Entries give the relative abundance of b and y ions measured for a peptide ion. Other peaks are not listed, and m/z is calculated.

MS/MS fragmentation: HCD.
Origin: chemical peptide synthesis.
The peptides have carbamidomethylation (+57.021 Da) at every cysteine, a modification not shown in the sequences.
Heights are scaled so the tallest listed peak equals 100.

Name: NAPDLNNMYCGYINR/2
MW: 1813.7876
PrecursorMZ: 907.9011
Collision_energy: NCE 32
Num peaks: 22
175.119 18 y1
186.087 20 b2
283.140 9 b3
289.162 29 y2
398.167 4 b4
402.246 29 y3
473.216 2 y7(2+)
511.251 8 b5
565.309 10 y4
622.331 44 y5
625.294 4 b6
739.337 3 b7
782.361 75 y6
815.361 52 y13(2+)
850.880 5 y14(2+)
945.425 100 y7
1076.465 51 y8
1190.508 56 y9
1304.551 66 y10
1417.635 22 y11
1532.662 18 y12
1629.715 27 y13

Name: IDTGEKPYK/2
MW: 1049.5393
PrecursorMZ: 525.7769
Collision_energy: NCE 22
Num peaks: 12
147.113 9 y1
229.118 31 b2
330.166 7 b3
407.229 8 y3
411.721 100 y7(2+)
469.235 30 y8(2+)
535.324 6 y4
644.325 3 b6
721.388 14 y6
822.436 42 y7
904.441 7 b8
937.463 22 y8

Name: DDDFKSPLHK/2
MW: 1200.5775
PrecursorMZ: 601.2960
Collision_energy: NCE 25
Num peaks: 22
147.113 44 y1
231.061 19 b2
284.172 47 y2
346.088 81 b3
355.221 4 y6(2+)
397.256 5 y3
403.172 1 b7(2+)
428.756 82 y7(2+)
486.269 92 y8(2+)
493.157 25 b4
494.309 38 y4
528.243 71 b9(2+)
543.783 81 y9(2+)
581.341 100 y5
621.251 14 b5
708.284 25 b6
709.436 51 y6
805.336 2 b7
856.504 22 y7
918.420 55 b8
971.531 7 y8
1055.479 48 b9

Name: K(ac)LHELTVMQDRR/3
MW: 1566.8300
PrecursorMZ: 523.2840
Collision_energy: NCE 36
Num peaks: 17
166.114 47 y2(2+)
175.119 32 y1
284.197 9 b2
331.220 33 y2
353.177 3 y5(2+)
402.711 7 y6(2+)
421.256 10 b3
453.235 12 y7(2+)
509.777 51 y8(2+)
550.298 7 b4
574.306 85 y4
642.828 100 y10(2+)
699.370 34 y11(2+)
705.346 6 y5
764.430 7 b6
804.414 3 y6
905.462 3 y7

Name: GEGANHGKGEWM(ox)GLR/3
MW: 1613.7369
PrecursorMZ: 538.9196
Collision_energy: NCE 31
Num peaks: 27
175.119 7 y1
187.071 34 b2
244.093 13 b3
315.130 3 b4
339.673 3 y5(2+)
345.224 15 y3
376.178 2 b8(2+)
404.688 1 b9(2+)
469.210 7 b10(2+)
492.260 11 y4
496.753 3 y8(2+)
525.263 18 y9(2+)
566.232 4 b6
593.793 25 y10(2+)
623.253 2 b7
635.767 1 b12(2+)
650.814 17 y11(2+)
678.339 13 y5
686.333 8 y12(2+)
714.844 100 y13(2+)
751.348 6 b8
807.382 2 y6
808.370 2 b9
864.403 12 y7
937.412 4 b10
992.498 2 y8
1049.520 7 y9

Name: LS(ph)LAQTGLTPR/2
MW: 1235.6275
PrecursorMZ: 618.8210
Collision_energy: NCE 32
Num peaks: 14
175.119 7 y1
272.172 31 y2
281.090 7 b2
373.219 27 y3
386.719 5 y7(2+)
394.174 2 b3
465.211 1 b4
486.303 11 y4
543.325 66 y5
644.373 100 y6
772.431 78 y7
843.468 72 y8
956.552 14 y9
1123.551 2 y10

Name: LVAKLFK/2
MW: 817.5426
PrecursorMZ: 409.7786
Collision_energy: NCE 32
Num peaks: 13
147.113 18 y1
213.160 26 b2
284.197 2 b3
294.181 39 y2
303.702 5 y5(2+)
353.237 13 y6(2+)
407.265 36 y3
412.292 18 b4
525.376 4 b5
535.360 13 y4
606.397 100 y5
672.444 1 b6
705.466 33 y6

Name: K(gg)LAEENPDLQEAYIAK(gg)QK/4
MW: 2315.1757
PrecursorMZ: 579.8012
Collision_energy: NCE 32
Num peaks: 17
147.113 12 y1
275.171 10 y2
351.219 9 y5(2+)
356.229 14 b2
427.266 21 b3
517.309 34 y3
556.309 19 b4
588.346 100 y4
685.352 37 b5
691.333 6 b11(2+)
701.430 52 y5
759.402 27 y12(2+)
799.394 27 b6
864.494 30 y6
935.531 19 y7
1011.474 11 b8
1064.573 16 y8